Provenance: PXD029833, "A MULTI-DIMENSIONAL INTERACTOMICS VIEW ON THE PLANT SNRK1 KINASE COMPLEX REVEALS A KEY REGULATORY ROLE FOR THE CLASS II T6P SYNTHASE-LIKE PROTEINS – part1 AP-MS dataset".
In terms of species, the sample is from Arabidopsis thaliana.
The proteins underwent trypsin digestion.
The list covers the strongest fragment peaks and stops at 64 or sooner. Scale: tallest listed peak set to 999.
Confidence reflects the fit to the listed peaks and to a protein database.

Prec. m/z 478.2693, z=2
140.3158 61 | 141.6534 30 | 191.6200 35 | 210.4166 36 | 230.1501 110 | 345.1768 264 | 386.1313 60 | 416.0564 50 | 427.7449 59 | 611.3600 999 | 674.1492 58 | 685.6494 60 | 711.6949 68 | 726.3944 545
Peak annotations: 230.1501 (b2), 345.1768 (b3), 427.7449 (y7++), 611.3600 (y5), 726.3944 (y6)
Leading candidate: TKDPNRPK
Conf.: highly likely, 90%
Close rivals: -
Mass error: -0.7 ppm
Share of listed intensity explained: 81%
Cleavages seen: 3 of 7
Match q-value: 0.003
Measured neutral mass: 954.524 Da